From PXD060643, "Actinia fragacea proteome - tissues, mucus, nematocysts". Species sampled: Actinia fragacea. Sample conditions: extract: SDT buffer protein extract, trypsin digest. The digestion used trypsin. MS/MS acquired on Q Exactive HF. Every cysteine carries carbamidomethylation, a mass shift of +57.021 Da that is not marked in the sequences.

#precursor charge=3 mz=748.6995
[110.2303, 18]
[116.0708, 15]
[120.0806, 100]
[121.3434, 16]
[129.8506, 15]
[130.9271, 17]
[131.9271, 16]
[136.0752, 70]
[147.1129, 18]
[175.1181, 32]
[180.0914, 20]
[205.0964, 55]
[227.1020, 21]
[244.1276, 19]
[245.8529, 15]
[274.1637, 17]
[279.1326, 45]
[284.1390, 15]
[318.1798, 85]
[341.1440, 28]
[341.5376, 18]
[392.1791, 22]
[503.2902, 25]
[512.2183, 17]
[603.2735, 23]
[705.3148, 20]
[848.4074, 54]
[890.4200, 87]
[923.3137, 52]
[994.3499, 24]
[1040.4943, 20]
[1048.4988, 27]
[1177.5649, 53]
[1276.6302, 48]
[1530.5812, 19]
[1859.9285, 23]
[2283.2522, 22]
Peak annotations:
- y1, 175.1181
- y4, 503.2902
- y7, 848.4074
- y10, 1177.5649
- y11, 1276.6302
- y15++, 890.4200
- b2, 205.0964
- b3, 318.1798
- y18-NH3++, 1040.4943
- int. PE, 227.1020
- int. PEN, 341.1440
- int. YVE, 392.1791
- int. PENYV, 603.2735
- Imm-F, 120.0806
- Imm-Y, 136.0752
Best hit: FGLFPENYVESITEDEAKR
P(correct): 0.90
Molecular formula: C101H150N24O34; Monoisotopic mass: 2243.0746 Da; Precursor mass error: +0.9 ppm; Matched intensity: 61%; Bonds covered: 8 of 18; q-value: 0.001